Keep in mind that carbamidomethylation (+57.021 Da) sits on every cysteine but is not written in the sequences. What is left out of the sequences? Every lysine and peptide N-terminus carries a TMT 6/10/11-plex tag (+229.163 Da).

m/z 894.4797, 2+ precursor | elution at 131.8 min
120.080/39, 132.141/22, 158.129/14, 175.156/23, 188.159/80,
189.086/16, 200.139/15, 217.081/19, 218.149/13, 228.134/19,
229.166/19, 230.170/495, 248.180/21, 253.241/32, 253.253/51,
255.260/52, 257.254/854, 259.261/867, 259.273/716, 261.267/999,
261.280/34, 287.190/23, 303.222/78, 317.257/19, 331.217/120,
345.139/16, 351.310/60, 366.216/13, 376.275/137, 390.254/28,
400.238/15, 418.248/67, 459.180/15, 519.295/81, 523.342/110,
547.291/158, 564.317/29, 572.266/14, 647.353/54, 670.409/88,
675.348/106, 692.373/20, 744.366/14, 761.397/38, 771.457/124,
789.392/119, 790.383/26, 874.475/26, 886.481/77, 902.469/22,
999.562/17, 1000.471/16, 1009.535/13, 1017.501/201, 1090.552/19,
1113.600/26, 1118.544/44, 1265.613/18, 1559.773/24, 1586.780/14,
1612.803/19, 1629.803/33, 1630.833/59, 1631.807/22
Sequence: TSEQNLDTFFK (prob. 0.99)
Modifications: only the fixed ones | Bonds covered: 10 of 10 | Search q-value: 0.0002
Identified fragments:
m/z 376.275: y1
m/z 523.342: y2
m/z 670.409: y3
m/z 771.457: y4
m/z 886.481: y5
m/z 999.562: y6
m/z 1113.600: y7
m/z 331.217: b1
m/z 418.248: b2
m/z 547.291: b3
m/z 675.348: b4
m/z 789.392: b5
m/z 902.469: b6
m/z 1017.501: b7
m/z 1118.544: b8
m/z 1265.613: b9
m/z 400.238: b2-H2O
m/z 1000.471: b7-NH3
m/z 303.222: a1
m/z 390.254: a2
m/z 519.295: a3
m/z 647.353: a4
m/z 761.397: a5
m/z 874.475: a6
m/z 1090.552: a8
m/z 345.139: int SEQ
m/z 459.180: int SEQN
m/z 120.080: imm(F)
m/z 230.170: whole tag

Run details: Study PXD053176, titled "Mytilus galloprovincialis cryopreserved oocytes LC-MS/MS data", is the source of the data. Sample origin: Mytilus galloprovincialis. Conditions of this sample: material: oocytes; multiplexed conditions: seawater control, DMSO 1.5 M, ethylene glycol 1.5 M, each cryoprotectant with flash freezing or monitored slow freezing; fraction: 5. The digestion used trypsin. For these measurements the instrument was LTQ Orbitrap Elite.